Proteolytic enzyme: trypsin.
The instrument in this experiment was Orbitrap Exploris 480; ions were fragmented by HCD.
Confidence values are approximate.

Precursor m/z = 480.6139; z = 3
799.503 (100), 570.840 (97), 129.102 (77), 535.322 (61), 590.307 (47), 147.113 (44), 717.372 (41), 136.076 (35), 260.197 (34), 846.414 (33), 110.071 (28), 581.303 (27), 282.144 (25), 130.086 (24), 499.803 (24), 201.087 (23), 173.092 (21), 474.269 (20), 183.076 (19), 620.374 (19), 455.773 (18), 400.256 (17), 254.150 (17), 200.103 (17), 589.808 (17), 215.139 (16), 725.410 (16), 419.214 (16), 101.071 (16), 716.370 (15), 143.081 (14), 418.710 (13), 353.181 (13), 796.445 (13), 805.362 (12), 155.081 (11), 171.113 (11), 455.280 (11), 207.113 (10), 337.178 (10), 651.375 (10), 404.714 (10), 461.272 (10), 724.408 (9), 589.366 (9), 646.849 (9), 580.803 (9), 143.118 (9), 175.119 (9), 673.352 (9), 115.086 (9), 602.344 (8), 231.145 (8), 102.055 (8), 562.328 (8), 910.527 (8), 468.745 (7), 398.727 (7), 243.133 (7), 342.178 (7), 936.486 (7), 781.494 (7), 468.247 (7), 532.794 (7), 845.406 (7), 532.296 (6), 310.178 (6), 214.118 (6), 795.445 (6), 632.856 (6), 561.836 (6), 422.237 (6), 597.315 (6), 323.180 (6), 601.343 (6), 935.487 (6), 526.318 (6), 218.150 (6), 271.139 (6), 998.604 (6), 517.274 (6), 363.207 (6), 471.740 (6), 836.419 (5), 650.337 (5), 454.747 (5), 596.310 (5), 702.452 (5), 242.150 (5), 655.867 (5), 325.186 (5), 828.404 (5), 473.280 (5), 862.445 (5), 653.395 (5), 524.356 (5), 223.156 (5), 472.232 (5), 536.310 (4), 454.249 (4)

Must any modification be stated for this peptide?
No, nothing to report.

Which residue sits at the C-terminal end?
K (lysine).

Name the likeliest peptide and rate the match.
{"EAVAAAQPLKGKEK": "99%"}

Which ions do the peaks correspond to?
147.11 y1, 461.27 y4, 589.37 y5, 702.45 y6, 799.50 y7, 400.26 y7^2, 998.60 y9, 499.80 y9^2, 535.32 y10^2, 570.84 y11^2, 620.37 y12^2, 201.09 b2, 129.10 y1-H2O, 130.09 y1-NH3, 781.49 y7-H2O, 910.53 y8-NH3, 455.28 y8-H2O^2, 455.77 y8-NH3^2, 526.32 y10-H2O^2, 561.84 y11-H2O^2, 562.33 y11-NH3^2, 183.08 b2-H2O, 282.14 b3-H2O, 353.18 b4-H2O, 102.06 a1, 173.09 a2, 214.12 internal AAA, 242.15 internal AVA, 271.14 internal AAQ, 342.18 internal AAAQ, 524.36 internal PLKGK, 653.40 internal PLKGKE, 101.07 imm Q

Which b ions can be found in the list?
b2.

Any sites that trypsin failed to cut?
Yes, 2: after K10 and K12.